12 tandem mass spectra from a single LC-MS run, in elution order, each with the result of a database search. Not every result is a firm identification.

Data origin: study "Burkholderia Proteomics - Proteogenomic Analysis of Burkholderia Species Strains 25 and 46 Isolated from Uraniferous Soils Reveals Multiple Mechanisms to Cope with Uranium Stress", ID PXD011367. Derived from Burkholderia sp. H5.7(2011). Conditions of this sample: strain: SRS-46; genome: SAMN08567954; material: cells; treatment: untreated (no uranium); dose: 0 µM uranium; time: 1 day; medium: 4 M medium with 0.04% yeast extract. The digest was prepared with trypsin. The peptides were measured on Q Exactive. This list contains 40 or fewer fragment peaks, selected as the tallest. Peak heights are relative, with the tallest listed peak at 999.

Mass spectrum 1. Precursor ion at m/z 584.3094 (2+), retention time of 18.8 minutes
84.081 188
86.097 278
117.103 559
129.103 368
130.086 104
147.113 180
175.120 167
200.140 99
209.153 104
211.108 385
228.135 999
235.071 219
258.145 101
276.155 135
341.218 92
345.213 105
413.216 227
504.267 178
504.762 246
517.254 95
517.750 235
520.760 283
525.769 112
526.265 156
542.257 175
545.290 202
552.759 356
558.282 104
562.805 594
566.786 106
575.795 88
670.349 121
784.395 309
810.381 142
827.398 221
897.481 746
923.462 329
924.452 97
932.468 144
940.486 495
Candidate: VQLNK[+43.0058]EHEK
Confidence: 55%
Assignments: 84.081: imm(K-NH3) | 86.097: imm(L/I) | 129.103: y1-H2O | 130.086: y1-NH3 | 147.113: y1 | 200.140: a2 | 211.108: b2-NH3 | 228.135: b2 | 258.145: y2-H2O | 276.155: y2 | 341.218: b3 | 413.216: y3 | 525.769: y8-H2O²⁺ | 526.265: y8-NH3²⁺ | 542.257: y4 | 575.795: parent-NH3²⁺ | 810.381: y6-NH3 | 827.398: y6 | 923.462: y7-NH3 | 940.486: y7

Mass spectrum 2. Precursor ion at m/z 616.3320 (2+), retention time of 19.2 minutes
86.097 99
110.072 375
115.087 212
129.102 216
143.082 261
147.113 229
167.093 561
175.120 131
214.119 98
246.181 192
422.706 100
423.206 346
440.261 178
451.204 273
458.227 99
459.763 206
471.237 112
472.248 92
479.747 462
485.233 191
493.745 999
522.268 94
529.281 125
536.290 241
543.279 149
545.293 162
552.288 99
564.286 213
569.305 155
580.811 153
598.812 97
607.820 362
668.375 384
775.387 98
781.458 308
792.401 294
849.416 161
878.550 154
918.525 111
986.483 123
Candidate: AAGNHIVEH[+57.0215]VK
Confidence: 75%
Assignments: 86.097: imm(L/I) | 110.072: imm(H) | 115.087: a2 | 129.102: y1-H2O | 143.082: b2 | 147.113: y1 | 246.181: y2 | 440.261: y3 | 451.204: b5 | 459.763: y7²⁺ | 485.233: b9-NH3²⁺ | 493.745: b9²⁺ | 522.268: int(VEH[+57.0215]V) | 536.290: y9-H2O²⁺ | 543.279: b10²⁺ | 545.293: y9²⁺ | 564.286: b6 | 569.305: y4 | 580.811: y10²⁺ | 607.820: parent-NH3²⁺ | 668.375: y5 | 781.458: y6 | 792.401: b8 | 918.525: y7 | 986.483: b9

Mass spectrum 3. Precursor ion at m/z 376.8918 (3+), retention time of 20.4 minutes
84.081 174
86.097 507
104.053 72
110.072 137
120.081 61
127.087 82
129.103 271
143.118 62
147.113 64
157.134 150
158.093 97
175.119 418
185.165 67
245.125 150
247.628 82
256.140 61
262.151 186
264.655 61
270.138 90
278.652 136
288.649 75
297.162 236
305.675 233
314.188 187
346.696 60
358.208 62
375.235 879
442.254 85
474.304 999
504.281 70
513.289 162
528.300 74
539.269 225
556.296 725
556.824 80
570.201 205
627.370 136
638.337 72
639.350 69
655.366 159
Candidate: K[+43.0058]RNNVVLSR
Confidence: 80%
Not ruled out: [+43.0058]-KRNNVVLSR (10%)
Too few site-determining ions to place the modification firmly.
Assignments (top candidate): 86.097: imm(L/I) | 158.093: y1-NH3 | 175.119: y1 | 245.125: y2-NH3 | 262.151: y2 | 270.138: b4-NH3²⁺ | 278.652: b4²⁺ | 358.208: y3-NH3 | 375.235: y3 | 442.254: b3 | 474.304: y4 | 528.300: a4 | 539.269: b4-NH3 | 556.296: b4 | 627.370: a5 | 638.337: b5-NH3 | 655.366: b5

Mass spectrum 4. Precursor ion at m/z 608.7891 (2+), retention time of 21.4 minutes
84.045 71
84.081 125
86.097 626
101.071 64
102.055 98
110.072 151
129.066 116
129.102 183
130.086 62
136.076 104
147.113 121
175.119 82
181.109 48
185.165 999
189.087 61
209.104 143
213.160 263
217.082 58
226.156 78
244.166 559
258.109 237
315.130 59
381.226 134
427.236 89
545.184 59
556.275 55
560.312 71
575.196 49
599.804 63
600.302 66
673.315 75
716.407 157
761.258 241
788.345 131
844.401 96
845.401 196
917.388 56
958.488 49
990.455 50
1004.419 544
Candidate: unknown

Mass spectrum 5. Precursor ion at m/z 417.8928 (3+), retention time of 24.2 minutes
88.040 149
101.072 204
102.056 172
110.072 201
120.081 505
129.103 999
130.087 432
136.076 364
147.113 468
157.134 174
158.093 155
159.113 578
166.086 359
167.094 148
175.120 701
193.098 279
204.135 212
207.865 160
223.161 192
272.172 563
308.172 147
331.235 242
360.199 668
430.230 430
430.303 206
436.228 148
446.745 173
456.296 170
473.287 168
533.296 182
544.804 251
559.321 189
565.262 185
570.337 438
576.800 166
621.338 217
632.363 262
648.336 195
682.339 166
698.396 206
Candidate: VM[+15.9949]IH[+57.0215]QPLGGAR
Confidence: 75%
Assignments: 101.072: imm(Q) | 110.072: imm(H) | 158.093: y1-NH3 | 175.120: y1 | 360.199: b3 | 446.745: b7²⁺ | 473.287: y5 | 544.804: y10-CH4SO²⁺ | 570.337: y6 | 576.800: y10²⁺ | 682.339: b5 | 698.396: y7

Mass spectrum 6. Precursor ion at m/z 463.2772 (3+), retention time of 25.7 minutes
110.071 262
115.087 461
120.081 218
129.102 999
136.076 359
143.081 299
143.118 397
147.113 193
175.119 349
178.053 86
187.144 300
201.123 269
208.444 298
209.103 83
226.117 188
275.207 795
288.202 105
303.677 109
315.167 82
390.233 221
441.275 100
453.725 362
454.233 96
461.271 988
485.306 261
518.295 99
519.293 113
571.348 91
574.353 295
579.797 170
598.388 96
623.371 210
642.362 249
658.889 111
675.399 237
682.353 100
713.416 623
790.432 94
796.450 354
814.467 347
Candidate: AAVK[+14.0157]TIDTIADKK
Confidence: 85%
Mods: methylation on K4
Chemical formula: C61H110N16O20
Theoretical neutral mass: 1386.8082 Da
Bonds covered: 10 of 12
Assignments: 115.087: a2 | 129.102: y1-H2O | 143.081: b2 | 147.113: y1 | 275.207: y2 | 315.167: int(ADK) | 390.233: y3 | 461.271: y4 | 485.306: b5 | 574.353: y5 | 598.388: b6 | 623.371: y11²⁺ | 658.889: y12²⁺ | 675.399: y6 | 713.416: b7 | 790.432: y7 | 796.450: b8-H2O | 814.467: b8

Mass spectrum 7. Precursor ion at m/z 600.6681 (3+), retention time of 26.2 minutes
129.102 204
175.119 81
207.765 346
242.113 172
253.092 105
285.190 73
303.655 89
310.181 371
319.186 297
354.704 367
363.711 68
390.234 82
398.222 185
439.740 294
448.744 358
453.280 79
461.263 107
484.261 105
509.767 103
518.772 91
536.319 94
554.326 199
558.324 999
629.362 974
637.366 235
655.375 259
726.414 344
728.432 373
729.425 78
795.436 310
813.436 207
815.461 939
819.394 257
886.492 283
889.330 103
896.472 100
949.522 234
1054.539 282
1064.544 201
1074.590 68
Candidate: K[+14.0157]AAPATTASTASVAPASGVK
Confidence: 75%
Assignments: 129.102: y1-H2O | 285.190: b3 | 319.186: b7-H2O²⁺ | 354.704: b8-H2O²⁺ | 363.711: b8²⁺ | 390.234: y4 | 398.222: b9-H2O²⁺ | 448.744: b10-H2O²⁺ | 453.280: b5 | 461.263: y5 | 484.261: b11-H2O²⁺ | 536.319: b6-H2O | 554.326: b6 | 558.324: y6 | 629.362: y7 | 637.366: b7-H2O | 655.375: b7 | 726.414: b8 | 728.432: y8 | 795.436: b9-H2O | 813.436: b9 | 815.461: y9 | 886.492: y10 | 896.472: b10-H2O | 1054.539: b12-H2O | 1074.590: y12

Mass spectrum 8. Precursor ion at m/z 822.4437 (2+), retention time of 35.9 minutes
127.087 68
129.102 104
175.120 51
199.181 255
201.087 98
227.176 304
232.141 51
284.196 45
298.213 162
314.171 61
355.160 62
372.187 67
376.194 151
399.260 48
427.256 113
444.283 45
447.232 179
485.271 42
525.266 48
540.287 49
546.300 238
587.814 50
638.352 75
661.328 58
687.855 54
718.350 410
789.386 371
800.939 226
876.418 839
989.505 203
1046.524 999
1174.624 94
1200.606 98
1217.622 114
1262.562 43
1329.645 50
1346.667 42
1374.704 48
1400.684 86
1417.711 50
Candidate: LLAEK[+43.0058]GLSAGDVAGSGR
Confidence: 90%
Mods: carbamylation on K5
Chemical formula: C68H118N22O25
Theoretical neutral mass: 1642.8638 Da
Bonds covered: 14 of 16
Assignments: 175.120: y1 | 199.181: a2 | 201.087: int(AE) | 227.176: b2 | 232.141: y2 | 298.213: b3 | 314.171: int(LAE) | 372.187: int(AEK[+43.0058]) | 376.194: y4 | 399.260: a4 | 427.256: b4 | 447.232: y5 | 485.271: int(LAEK[+43.0058]) | 546.300: y6 | 638.352: b6-NH3 | 661.328: y7 | 718.350: y8 | 789.386: y9 | 876.418: y10 | 989.505: y11 | 1046.524: y12 | 1200.606: y13-NH3 | 1217.622: y13 | 1329.645: y14-NH3 | 1346.667: y14 | 1400.684: y15-NH3 | 1417.711: y15

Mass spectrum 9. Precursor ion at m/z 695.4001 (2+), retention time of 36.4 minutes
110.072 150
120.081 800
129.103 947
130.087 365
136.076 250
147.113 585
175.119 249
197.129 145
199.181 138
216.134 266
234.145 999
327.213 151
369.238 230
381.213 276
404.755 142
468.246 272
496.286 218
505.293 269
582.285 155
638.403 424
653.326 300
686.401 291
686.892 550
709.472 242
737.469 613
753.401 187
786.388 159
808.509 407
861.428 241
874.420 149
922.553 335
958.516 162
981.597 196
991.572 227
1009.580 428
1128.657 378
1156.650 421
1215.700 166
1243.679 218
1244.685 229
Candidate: R[+14.0157]GVPTLVANSFSK
Confidence: 85%
Mods: methylation on R1
Chemical formula: C62H104N18O18
Theoretical neutral mass: 1388.7776 Da
Bonds covered: 8 of 12
From protein: Aminotransferase (tyrB, A0AA88YWA2)
Assignments: 120.081: imm(F) | 129.103: y1-H2O | 130.087: y1-NH3 | 147.113: y1 | 197.129: int(VP) | 216.134: y2-H2O | 234.145: y2 | 327.213: b3 | 369.238: b7²⁺ | 381.213: y3 | 404.755: b8²⁺ | 468.246: y4 | 496.286: b10-H2O²⁺ | 505.293: b10²⁺ | 582.285: y5 | 638.403: b6 | 653.326: y6 | 709.472: a7 | 737.469: b7 | 808.509: b8 | 922.553: b9 | 991.572: b10-H2O | 1009.580: b10 | 1128.657: a11 | 1156.650: b11 | 1243.679: b12 | 1244.685: b12 iso1

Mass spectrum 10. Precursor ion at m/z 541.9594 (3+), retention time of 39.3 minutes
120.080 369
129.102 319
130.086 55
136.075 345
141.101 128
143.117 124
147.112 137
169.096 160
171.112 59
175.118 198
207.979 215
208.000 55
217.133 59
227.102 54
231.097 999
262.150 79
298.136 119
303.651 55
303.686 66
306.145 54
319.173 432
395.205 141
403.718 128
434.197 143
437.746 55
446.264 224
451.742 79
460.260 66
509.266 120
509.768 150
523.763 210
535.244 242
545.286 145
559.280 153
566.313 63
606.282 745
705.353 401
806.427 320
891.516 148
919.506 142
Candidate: KRPFYNIVATD[+57.0215]SR
Confidence: 65%
Assignments: 120.080: imm(F) | 136.075: imm(Y) | 143.117: int(VA-CO) | 171.112: int(VA) | 175.118: y1 | 262.150: y2 | 395.205: b6-NH3²⁺ | 403.718: b6²⁺ | 434.197: y3 | 451.742: b7-NH3²⁺ | 460.260: b7²⁺ | 535.244: y4 | 606.282: y5 | 705.353: y6 | 806.427: b6 | 891.516: a7 | 919.506: b7

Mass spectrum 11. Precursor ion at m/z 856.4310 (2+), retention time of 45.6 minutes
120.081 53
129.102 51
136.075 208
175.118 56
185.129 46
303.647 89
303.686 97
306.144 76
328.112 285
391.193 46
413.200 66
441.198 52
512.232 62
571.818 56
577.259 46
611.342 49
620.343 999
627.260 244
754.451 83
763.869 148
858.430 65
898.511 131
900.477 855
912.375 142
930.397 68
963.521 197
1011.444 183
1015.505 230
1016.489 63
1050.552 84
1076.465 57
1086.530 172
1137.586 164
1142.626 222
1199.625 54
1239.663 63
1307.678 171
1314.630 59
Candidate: LAPDDLADPALLDESR picked at isotope +1
Confidence: 99%
Mods: none
Chemical formula: C73H119N19O28
Theoretical neutral mass: 1709.8472 Da
Bonds covered: 7 of 15
From protein: N-succinylarginine dihydrolase (astB, A0AB73G461)
Assignments: 175.118: y1 | 185.129: b2 | 328.112: int(PDD) | 391.193: y3 | 441.198: int(PDDL) | 512.232: b5 | 627.260: int(PDDLAD) | 763.869: y14²⁺ | 900.477: y8 | 1015.505: y9 | 1086.530: y10 | 1199.625: y11

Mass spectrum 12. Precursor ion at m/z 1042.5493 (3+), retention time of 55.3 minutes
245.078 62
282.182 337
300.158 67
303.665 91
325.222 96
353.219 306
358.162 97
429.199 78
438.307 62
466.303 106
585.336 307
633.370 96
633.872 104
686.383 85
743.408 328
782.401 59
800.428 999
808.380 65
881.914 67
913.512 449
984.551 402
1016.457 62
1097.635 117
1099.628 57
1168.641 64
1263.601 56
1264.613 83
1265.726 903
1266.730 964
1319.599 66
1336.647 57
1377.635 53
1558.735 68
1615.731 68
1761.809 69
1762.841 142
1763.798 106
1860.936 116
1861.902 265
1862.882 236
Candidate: ALDKLGPLDHTTMYGFVPALALGGTPALER picked at isotope +1
Confidence: 90%
Mods: none
Chemical formula: C142H226N36O41S
Theoretical neutral mass: 3123.6427 Da
Bonds covered: 9 of 29
From protein: DUF1851 domain-containing protein (E3D37_24110, A0AAX2RLZ6)
Assignments: 282.182: int(PAL) | 300.158: b3 | 353.219: int(PALA) | 466.303: int(PALAL) | 585.336: y5 | 633.370: y13²⁺ | 633.872: y13²⁺ iso1 | 686.383: y6 | 743.408: y7 | 800.428: y8 | 913.512: y9 | 984.551: y10 | 1097.635: y11 | 1265.726: y13 | 1266.730: y13 iso1